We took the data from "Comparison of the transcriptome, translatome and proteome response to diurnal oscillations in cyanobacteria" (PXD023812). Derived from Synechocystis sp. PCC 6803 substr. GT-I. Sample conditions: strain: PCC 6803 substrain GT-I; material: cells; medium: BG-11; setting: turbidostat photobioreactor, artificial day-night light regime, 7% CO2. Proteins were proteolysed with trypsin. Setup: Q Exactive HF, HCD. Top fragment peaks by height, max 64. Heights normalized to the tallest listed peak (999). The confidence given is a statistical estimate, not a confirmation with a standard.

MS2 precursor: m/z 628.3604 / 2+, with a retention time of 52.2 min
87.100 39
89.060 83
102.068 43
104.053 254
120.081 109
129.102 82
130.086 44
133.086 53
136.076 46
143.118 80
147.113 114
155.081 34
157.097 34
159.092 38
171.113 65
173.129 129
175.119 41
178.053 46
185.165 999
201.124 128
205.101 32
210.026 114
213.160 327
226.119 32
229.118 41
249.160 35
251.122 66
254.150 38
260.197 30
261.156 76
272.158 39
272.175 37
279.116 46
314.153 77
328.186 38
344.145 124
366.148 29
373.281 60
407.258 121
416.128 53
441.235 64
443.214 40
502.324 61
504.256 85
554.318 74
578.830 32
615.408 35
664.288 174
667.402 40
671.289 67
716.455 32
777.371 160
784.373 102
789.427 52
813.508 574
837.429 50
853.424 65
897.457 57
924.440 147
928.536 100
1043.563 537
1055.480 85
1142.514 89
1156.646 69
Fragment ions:
* 147.11 = y1 +K
* 260.20 = y2 +L
* 373.28 = y3 +L
* 502.32 = y4 +E
* 615.41 = y5 +L
* 716.46 = y6 +T
* 813.51 = y7 +P
* 407.26 = y7++
* 928.54 = y8 +D
* 1043.56 = y9 +N[Deamidated]
* 1156.65 = y10 +L
* 578.83 = y10++
* 213.16 = b2 +VL
* 328.19 = b3 +N[Deamidated]
* 443.21 = b4 +D
* 129.10 = y1-H2O
* 130.09 = y1-NH3
* 185.17 = a2
* 201.12 = internal-LN[Deamidated]-CO
* 229.12 = internal-LN[Deamidated]
* 344.15 = internal-LN[Deamidated]D
* 441.24 = internal-PTLE
* 554.32 = internal-PTLEL
* 667.40 = internal-PTLELL
Top candidate: VLN[Deamidated]DPTLELLK, confident, 99%
Molecular formula: C57H98N12O19 | Precursor mass error: -0.7 ppm | Explained intensity: 56% | Bonds covered: 10 of 10 | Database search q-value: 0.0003 | Taxon: Synechocystis sp. | Precursor neutral mass: 1254.706 Da